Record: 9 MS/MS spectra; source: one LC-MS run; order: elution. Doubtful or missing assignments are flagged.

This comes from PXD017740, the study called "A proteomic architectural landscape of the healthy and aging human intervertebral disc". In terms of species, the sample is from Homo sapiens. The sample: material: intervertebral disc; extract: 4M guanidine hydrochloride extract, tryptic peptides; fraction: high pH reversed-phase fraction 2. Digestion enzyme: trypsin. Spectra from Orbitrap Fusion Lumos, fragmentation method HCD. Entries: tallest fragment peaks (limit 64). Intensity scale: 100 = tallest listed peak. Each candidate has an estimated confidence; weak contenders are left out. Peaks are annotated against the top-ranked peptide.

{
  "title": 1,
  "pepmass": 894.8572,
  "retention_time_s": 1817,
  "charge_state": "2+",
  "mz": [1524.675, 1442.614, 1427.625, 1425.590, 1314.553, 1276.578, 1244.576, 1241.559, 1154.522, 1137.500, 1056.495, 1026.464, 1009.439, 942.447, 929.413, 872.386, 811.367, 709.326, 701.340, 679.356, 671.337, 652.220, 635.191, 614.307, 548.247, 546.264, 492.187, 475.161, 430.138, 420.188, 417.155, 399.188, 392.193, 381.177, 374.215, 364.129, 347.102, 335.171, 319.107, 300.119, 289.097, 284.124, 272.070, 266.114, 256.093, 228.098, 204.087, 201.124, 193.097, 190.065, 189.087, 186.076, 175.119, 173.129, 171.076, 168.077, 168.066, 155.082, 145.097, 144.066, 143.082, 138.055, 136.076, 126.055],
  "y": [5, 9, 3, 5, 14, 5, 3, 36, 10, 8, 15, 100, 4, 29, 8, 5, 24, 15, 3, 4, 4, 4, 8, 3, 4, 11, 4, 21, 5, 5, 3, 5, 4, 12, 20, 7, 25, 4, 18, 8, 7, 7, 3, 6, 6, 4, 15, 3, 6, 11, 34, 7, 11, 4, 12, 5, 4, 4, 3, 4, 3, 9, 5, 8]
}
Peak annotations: y1 at 175.119 | y3 at 374.215 | y5 at 546.264 | y6 at 709.326 | y7 at 872.386 | y8 at 929.413 | y9 at 1026.464 | y10 at 1154.522 | y11 at 1314.553 | y12 at 1442.614 | b2 at 347.102 | b3 at 475.161 | b4 at 635.191 | y9-NH3 at 1009.439 | y10-NH3 at 1137.500 | y12-NH3 at 1425.590 | a1 at 190.065 | a2 at 319.107 | int. PG at 155.082 | int. QC(cam) at 289.097 | int. QC(cam)Q at 417.155 | imm(Y) at 136.076
Rank 1: (cam)-C(cam)EQC(cam)QPGYYGDAQR (prob. 0.70)
Measured neutral mass: 1787.700 Da

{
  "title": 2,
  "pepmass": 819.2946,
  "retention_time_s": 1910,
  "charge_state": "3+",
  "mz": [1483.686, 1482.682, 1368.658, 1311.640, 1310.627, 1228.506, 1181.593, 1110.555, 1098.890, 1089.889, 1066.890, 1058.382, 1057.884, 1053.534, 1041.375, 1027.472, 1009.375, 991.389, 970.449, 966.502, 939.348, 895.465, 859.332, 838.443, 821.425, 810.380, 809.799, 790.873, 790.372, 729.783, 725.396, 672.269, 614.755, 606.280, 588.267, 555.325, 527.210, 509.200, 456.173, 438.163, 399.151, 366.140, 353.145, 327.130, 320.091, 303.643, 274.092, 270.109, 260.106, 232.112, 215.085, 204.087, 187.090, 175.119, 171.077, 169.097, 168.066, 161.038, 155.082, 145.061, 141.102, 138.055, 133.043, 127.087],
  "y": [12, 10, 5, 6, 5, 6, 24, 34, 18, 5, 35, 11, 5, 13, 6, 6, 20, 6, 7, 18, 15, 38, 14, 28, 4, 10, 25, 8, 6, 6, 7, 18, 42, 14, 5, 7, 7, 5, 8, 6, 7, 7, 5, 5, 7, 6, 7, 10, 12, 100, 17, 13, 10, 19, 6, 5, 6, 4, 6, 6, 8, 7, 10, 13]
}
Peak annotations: y1 at 175.119 | y4 at 606.280 | y4++ at 303.643 | y10 at 1228.506 | y10++ at 614.755 | y11++ at 672.269 | y12++ at 729.783 | y13++ at 809.799 | y14++ at 859.332 | y15++ at 939.348 | y17++ at 1041.375 | y18++ at 1098.890 | b2 at 260.106 | y4-H2O at 588.267 | y8-NH3 at 991.389 | y17-CH4SO++ at 1009.375 | y18-CH4SO++ at 1066.890 | y18-H2O++ at 1089.889 | a1 at 133.043 | a2 at 232.112 | int. N(deam)GM(ox) at 320.091
Rank 1: C(cam)VN(deam)GM(ox)C(cam)VC(cam)DDGYTGEDC(cam)RDR (prob. 0.99)
PTMs: carbamidomethylation on C1, deamidation on N3, oxidation on M5, carbamidomethylation on C6, carbamidomethylation on C8 and carbamidomethylation on C17; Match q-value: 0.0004; Measured neutral mass: 2454.862 Da

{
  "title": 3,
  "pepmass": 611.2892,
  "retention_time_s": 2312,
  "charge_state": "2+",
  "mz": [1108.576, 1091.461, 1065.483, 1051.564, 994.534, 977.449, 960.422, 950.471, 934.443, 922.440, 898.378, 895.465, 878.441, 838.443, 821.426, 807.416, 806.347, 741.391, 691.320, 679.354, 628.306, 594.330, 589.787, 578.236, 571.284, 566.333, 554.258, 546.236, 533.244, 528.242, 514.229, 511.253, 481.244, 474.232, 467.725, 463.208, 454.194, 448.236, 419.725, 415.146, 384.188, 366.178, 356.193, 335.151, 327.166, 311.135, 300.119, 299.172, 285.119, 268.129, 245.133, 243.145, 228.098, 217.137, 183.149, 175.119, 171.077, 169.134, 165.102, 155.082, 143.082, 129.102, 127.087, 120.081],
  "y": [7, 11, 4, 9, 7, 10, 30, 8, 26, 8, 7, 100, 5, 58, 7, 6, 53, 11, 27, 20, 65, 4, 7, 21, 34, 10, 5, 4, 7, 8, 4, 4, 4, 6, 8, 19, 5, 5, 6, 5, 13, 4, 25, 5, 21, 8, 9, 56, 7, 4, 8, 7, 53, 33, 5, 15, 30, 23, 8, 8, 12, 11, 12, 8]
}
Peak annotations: none made
Rank 1: unidentified
Measured neutral mass: 1220.564 Da

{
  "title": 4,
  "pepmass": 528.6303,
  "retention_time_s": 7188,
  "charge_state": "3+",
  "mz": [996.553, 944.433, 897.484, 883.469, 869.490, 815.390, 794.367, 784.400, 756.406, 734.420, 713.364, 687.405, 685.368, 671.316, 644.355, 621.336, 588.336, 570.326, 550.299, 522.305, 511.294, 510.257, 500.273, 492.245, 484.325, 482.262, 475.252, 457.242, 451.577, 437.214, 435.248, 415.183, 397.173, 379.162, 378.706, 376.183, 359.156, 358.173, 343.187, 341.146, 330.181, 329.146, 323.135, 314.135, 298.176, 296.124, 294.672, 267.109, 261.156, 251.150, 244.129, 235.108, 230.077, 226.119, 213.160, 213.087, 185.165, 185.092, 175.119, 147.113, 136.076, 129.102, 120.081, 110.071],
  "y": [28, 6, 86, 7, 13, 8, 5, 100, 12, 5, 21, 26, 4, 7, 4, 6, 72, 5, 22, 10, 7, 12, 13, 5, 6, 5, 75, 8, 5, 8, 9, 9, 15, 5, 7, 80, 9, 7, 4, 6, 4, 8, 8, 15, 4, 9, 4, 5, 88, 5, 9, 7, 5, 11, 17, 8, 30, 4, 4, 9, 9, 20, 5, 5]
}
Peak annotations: y1 at 147.113 | y2 at 261.156 | y3 at 376.183 | y4 at 475.252 | y5 at 588.336 | y5++ at 294.672 | y6 at 687.405 | b4 at 437.214 | b5 at 550.299 | b6 at 713.364 | b7 at 784.400 | b8 at 897.484 | b9 at 996.553 | y1-H2O at 129.102 | y2-NH3 at 244.129 | y3-H2O at 358.173 | y3-NH3 at 359.156 | y4-H2O at 457.242 | a5 at 522.305 | a6 at 685.368 | a7 at 756.406 | a8 at 869.490 | int. LV-CO at 185.165 | int. LV at 213.160 | int. N(deam)N at 230.077 | int. YA at 235.108 | int. HL at 251.150 | int. Q(deam)H at 267.109 | int. VN(deam)N at 329.146 | imm(H) at 110.071 | imm(Y) at 136.076
Rank 1: GLQ(deam)HLYALVLVN(deam)NK (prob. 0.90)
PTMs: deamidation on Q3 and deamidation on N12; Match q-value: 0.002; Measured neutral mass: 1582.869 Da

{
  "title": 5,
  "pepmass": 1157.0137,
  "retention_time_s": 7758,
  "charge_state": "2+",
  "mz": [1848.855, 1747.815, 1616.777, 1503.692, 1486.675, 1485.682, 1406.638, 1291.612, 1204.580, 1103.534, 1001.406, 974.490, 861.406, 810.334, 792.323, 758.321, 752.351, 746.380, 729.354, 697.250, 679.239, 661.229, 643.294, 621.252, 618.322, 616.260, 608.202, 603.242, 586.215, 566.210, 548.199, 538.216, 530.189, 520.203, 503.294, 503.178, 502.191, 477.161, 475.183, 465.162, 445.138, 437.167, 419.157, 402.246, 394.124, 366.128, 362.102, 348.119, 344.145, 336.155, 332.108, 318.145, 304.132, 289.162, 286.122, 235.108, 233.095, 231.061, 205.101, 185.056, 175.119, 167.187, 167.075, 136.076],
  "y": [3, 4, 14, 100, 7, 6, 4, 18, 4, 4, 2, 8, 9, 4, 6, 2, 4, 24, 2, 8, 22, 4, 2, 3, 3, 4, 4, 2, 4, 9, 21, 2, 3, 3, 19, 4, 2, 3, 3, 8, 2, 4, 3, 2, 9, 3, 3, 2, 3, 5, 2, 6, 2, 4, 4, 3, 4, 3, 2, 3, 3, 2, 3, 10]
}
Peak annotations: y1 at 175.119 | y2 at 289.162 | y3 at 402.246 | y4 at 503.294 | y5 at 618.322 | y6 at 746.380 | y7 at 861.406 | y8 at 974.490 | y9 at 1103.534 | y10 at 1204.580 | y11 at 1291.612 | y12 at 1406.638 | y13 at 1503.692 | y13++ at 752.351 | y14 at 1616.777 | y15 at 1747.815 | y16 at 1848.855 | b2 at 231.061 | b3 at 394.124 | b4 at 465.162 | b5 at 566.210 | b6 at 697.250 | b7 at 810.334 | y6-NH3 at 729.354 | y13-H2O at 1485.682 | y13-NH3 at 1486.675 | b5-H2O at 548.199 | b6-H2O at 679.239 | b7-H2O at 792.323 | a3 at 366.128 | a4 at 437.167 | a5 at 538.216 | int. TM-CO at 205.101 | int. TM at 233.095 | int. YA at 235.108 | int. ATM-H2O at 286.122 | int. ATM at 304.132 | int. YAT-H2O at 318.145 | int. YAT at 336.155 | int. PDSTEI at 643.294 | imm(Y) at 136.076
Rank 1: N(deam)DYATMLPDSTEIDQDTINR (prob. 0.99)
PTMs: deamidation on N1; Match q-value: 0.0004; Measured neutral mass: 2312.013 Da

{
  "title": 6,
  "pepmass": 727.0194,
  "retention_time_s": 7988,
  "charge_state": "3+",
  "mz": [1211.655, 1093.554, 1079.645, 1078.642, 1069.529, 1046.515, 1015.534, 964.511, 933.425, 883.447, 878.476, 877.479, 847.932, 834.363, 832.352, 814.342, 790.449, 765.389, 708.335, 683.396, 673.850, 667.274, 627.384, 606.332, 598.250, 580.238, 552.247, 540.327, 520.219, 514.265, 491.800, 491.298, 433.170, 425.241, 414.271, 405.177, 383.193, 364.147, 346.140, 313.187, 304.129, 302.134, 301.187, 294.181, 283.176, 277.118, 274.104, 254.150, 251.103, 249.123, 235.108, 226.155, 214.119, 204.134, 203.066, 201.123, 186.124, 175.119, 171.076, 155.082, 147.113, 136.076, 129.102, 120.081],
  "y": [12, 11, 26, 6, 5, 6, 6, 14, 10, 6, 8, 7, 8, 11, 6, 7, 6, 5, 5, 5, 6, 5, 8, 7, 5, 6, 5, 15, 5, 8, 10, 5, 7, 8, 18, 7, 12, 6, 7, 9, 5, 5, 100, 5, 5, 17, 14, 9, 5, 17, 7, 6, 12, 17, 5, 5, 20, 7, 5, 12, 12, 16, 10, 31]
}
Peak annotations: y1 at 147.113 | y2 at 204.134 | y3 at 301.187 | y4 at 414.271 | y6 at 627.384 | y7 at 790.449 | y8 at 877.479 | y9 at 964.511 | y10 at 1093.554 | y13++ at 673.850 | b2 at 277.118 | b3 at 364.147 | b5 at 598.250 | b7 at 832.352 | y1-H2O at 129.102 | y2-H2O at 186.124 | y3-H2O at 283.176 | b3-H2O at 346.140 | b5-H2O at 580.238 | b6-H2O at 667.274 | b7-H2O at 814.342 | a2 at 249.123 | int. PG at 155.082 | int. NV at 214.119 | int. SF at 235.108 | int. SY at 251.103 | int. PGV at 254.150 | int. PGVE at 383.193 | imm(F) at 120.081 | imm(Y) at 136.076 | y8 isotope at 878.476
Rank 1: FESFSSFPGVESSYNVLPGK isolated at M+1 (prob. 0.99)
PTMs: none; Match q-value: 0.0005; Measured neutral mass: 2178.036 Da (M+1 peak)

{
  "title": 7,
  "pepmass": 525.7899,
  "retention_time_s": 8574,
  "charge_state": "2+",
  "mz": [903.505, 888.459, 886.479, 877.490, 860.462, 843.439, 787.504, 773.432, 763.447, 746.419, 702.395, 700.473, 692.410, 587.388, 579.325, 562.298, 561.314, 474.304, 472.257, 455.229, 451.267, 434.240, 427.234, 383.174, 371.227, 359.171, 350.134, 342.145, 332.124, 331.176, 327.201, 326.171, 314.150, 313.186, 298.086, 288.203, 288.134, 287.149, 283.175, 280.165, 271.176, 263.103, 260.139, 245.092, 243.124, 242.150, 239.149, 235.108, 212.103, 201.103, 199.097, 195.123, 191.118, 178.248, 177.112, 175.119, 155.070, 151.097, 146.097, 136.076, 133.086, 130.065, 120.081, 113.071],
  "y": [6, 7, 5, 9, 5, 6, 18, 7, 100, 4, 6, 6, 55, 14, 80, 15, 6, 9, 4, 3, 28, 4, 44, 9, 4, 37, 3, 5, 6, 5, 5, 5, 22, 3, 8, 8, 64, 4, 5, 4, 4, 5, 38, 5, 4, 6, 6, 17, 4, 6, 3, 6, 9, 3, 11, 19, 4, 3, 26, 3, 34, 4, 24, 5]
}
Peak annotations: y1 at 175.119 | y2 at 288.203 | y3 at 451.267 | y4 at 579.325 | y5 at 692.410 | y6 at 763.447 | y7 at 877.490 | b2 at 288.134 | b3 at 359.171 | b4 at 472.257 | y2-NH3 at 271.176 | y3-NH3 at 434.240 | y4-H2O at 561.314 | y4-NH3 at 562.298 | y6-NH3 at 746.419 | y7-NH3 at 860.462 | b3-NH3 at 342.145 | b4-NH3 at 455.229 | a1 at 146.097 | a2 at 260.139 | a3 at 331.176 | int. LQ at 242.150 | int. ALQ at 313.186 | imm(F) at 120.081 | imm(Y) at 136.076
Rank 1: (+26)-FNALQYLR (prob. 0.80)
Measured neutral mass: 1049.565 Da

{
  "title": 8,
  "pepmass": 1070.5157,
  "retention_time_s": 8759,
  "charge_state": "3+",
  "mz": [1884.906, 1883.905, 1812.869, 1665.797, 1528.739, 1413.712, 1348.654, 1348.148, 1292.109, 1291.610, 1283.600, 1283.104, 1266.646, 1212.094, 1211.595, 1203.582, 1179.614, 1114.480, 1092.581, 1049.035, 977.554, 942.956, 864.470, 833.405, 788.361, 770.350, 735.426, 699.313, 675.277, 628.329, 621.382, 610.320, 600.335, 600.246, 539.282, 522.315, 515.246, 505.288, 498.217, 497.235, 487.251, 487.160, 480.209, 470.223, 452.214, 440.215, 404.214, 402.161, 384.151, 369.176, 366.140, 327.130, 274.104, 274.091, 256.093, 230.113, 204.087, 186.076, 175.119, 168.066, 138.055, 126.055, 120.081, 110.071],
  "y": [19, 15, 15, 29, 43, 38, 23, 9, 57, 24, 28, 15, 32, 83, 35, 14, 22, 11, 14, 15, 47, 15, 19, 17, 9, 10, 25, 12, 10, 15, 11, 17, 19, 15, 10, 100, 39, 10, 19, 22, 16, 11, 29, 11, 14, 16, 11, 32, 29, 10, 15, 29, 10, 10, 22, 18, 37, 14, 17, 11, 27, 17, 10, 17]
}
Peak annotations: y1 at 175.119 | y4 at 522.315 | y5 at 621.382 | y6 at 735.426 | y7 at 864.470 | y8 at 977.554 | y9 at 1092.581 | y10 at 1179.614 | y11 at 1266.646 | y12 at 1413.712 | y13 at 1528.739 | y14 at 1665.797 | y14++ at 833.405 | y15 at 1812.869 | y16 at 1883.905 | y21++ at 1211.595 | y22++ at 1291.610 | y23++ at 1348.148 | b5 at 515.246 | b6 at 628.329 | b7 at 788.361 | b10 at 1114.480 | y4-NH3 at 505.288 | y22-NH3++ at 1283.104 | b4-H2O at 369.176 | b5-H2O at 497.235 | b5-NH3 at 498.217 | b6-H2O at 610.320 | b7-H2O at 770.350 | a5 at 487.251 | a6 at 600.335 | int. TQ at 230.113 | int. N(deam)GT-H2O at 256.093 | int. N(deam)GT at 274.104 | int. PND at 327.130 | int. N(deam)GTQ at 402.161 | int. PNDL at 440.215 | int. C(cam)PND at 487.160 | int. PNDLV at 539.282 | imm(H) at 110.071 | imm(F) at 120.081 | y21++ isotope at 1212.094 | y22-NH3++ isotope at 1283.600 | y22++ isotope at 1292.109 | y23++ isotope at 1348.654 | y16 isotope at 1884.906
Rank 1: IN(deam)GTQIC(cam)PNDLVAFHDFSSDLENVPHLR (prob. 0.95)
PTMs: deamidation on N2 and carbamidomethylation on C7; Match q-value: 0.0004; Measured neutral mass: 3208.525 Da

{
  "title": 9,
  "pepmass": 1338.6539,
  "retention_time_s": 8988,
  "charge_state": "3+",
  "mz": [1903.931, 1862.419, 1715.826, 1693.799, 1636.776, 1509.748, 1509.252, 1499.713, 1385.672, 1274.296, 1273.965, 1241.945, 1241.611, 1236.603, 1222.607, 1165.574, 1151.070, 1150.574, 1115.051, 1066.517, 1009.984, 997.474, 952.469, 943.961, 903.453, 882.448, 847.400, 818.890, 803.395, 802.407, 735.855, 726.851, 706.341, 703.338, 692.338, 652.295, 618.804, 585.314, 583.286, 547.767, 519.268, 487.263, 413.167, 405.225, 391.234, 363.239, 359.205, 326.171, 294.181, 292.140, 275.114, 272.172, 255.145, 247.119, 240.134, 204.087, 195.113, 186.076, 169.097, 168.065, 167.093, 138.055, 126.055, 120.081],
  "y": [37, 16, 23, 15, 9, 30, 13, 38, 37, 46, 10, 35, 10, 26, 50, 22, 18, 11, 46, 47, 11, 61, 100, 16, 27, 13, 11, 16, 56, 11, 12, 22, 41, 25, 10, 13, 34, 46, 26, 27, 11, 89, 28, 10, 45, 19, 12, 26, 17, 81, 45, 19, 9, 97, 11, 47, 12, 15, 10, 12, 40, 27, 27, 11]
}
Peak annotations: y2 at 272.172 | y3 at 359.205 | y4 at 487.263 | y6 at 703.338 | y7 at 802.407 | y8 at 903.453 | y9 at 1066.517 | y11 at 1222.607 | y12 at 1385.672 | y13 at 1499.713 | y14 at 1636.776 | y14++ at 818.890 | y15 at 1693.799 | y15++ at 847.400 | y17 at 1903.931 | y17++ at 952.469 | y18++ at 1009.984 | y20++ at 1115.051 | y21++ at 1150.574 | y28++ at 1509.252 | y35+++ at 1241.611 | y36+++ at 1273.965 | b2 at 292.140 | b5 at 585.314 | b8 at 882.448 | b9 at 997.474 | b10++ at 547.767 | b11 at 1165.574 | b11++ at 583.286 | b12 at 1236.603 | b12++ at 618.804 | b13++ at 692.338 | b14++ at 735.855 | y2-NH3 at 255.145 | y17-NH3++ at 943.961 | b14-H2O++ at 726.851 | a1 at 167.093 | int. PA at 169.097 | int. PP at 195.113 | int. PAA at 240.134 | int. PPV at 294.181 | int. PLD at 326.171 | int. PPPV at 391.234 | int. PLGH at 405.225 | int. PAED at 413.167 | int. PLGHN at 519.268 | imm(F) at 120.081 | y21++ isotope at 1151.070 | y35+++ isotope at 1241.945 | y28++ isotope at 1509.748
Rank 1: H(cam)PPPVPAEDPAAFSMLAPLDPLGHNYGVYTVTDQSPR (prob. 0.60); alternatively (cam)-HPPPVPAEDPAAFSMLAPLDPLGHNYGVYTVTDQSPR (prob. 0.10)
Measured neutral mass: 4012.940 Da